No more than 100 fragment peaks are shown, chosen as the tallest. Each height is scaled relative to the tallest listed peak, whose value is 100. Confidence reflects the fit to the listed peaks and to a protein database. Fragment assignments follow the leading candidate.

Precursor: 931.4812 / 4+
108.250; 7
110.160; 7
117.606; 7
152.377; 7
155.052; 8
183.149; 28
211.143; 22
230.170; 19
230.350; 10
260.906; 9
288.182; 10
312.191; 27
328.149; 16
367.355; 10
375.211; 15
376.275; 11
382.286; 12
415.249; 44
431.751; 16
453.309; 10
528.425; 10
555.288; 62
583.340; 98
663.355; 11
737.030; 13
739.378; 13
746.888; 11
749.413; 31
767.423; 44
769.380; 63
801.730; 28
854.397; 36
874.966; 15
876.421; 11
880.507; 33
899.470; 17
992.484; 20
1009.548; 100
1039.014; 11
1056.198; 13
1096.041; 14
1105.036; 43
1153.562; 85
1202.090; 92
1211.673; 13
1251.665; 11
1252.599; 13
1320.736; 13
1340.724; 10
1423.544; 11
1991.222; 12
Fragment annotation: PL-CO internal 183.149, PL internal 211.143, tag ion 230.170, PLT internal 312.191, y3 328.149, b2 415.249, y5 555.288, b4 583.340, y17(3+) 737.030, y11(2+) 739.378, b6-H2O 749.413, b6 767.423, y18(3+) 769.380, y19(3+) 801.730, y8 854.397, b7 880.507, y15(2+) 992.484, b8 1009.548, y17-H2O(2+) 1096.041, y17(2+) 1105.036, y18(2+) 1153.562, y19(2+) 1202.090, b11 1320.736
Proposed sequence: (+229.16)-NAPAPSIEPLTPPPQYDEVHEK(+229.16)PSDARPPD 99%
Molecular formula: C160[13C]8H258N40[15N]2O53; Calculated monoisotopic mass: 3721.8993 Da; Matched intensity: 76%; Bond coverage: 13 of 29; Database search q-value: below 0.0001; Protein match: Transmembrane protein 51 (TMEM51, A0ABI8AN69); Residues: 342-371; Protein's organism: Felis catus; Residues the ladder does not order: N1-A2, P3-A4, P5-S6, P9-T11, P14-Q15, Y16-V19, H20-K22, P23-D25, A26-R27, P28-D30

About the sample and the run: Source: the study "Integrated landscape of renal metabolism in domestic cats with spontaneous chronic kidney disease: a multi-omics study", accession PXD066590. The sample analysed here came from Felis catus. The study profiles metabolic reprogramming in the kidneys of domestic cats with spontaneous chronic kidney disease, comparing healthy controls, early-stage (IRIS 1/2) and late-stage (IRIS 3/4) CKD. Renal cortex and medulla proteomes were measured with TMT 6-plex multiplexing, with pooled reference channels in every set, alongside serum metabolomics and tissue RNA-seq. The proteins were cleaved with trypsin. Note that the instrument was Orbitrap Fusion Lumos.